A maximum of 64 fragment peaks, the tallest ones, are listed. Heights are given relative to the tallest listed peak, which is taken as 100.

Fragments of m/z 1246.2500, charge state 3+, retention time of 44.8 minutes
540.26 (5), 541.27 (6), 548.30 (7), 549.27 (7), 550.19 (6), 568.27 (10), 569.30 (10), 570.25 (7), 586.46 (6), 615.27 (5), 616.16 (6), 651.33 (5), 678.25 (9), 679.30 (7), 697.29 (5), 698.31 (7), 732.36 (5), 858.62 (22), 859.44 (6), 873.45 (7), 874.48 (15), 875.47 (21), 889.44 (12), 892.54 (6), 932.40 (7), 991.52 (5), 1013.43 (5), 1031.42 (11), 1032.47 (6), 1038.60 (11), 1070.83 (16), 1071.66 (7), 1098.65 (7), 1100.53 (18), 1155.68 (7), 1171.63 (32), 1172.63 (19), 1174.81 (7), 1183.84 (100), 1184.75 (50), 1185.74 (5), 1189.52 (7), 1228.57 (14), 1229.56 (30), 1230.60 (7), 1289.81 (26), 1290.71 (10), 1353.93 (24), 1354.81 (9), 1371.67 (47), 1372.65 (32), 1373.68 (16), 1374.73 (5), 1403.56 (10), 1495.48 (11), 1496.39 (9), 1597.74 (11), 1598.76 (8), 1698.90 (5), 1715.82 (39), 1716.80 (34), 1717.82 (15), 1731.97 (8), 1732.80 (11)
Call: ADEEMGDALVKPDPEPEVVPSSASDPVKDEAAADAGK
Estimated confidence: 90%
Intensity explained: 58%; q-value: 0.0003; Protein match: Uncharacterized protein (CHLRE_01g038850v5, A0A2K3E781); Organism: Chlamydomonas reinhardtii; Neutral mass: 3735.728 Da
Peak identities: 1183.84 [y24^2+], 1371.67 [b13], 1715.82 [y18], 1716.80 [y18 M+1], 1372.65 [b13 M+1], 1171.63 [y12], 1289.81 [y26^2+], 1353.93 [y27^2+], 858.62 [y18^2+], 1172.63 [y12 M+1], 1070.83 [y22^2+], 1373.68 [y14], 1228.57 [a12], 1495.48 [y30^2+], 1597.74 [b15], 1031.42 [b10], 1403.56 [y28^2+], 1598.76 [b15 M+1], 1731.97 [b34^2+], 548.30 [a5], 932.40 [b9], 1032.47 [b10 M+1], 615.27 [b6-18], 1374.73 [y14 M+1], 1698.90 [y18-17], 732.36 [y8]

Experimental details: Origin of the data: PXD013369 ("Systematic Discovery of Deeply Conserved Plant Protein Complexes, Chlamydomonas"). The sample analysed here came from Chlamydomonas reinhardtii. Sample conditions: run type: fraction series; material: whole cells; fraction: 50. Protein cleavage by trypsin. Tandem mass spectra were obtained by CID. Fragments were measured at unit resolution, so match them within 0.5 m/z.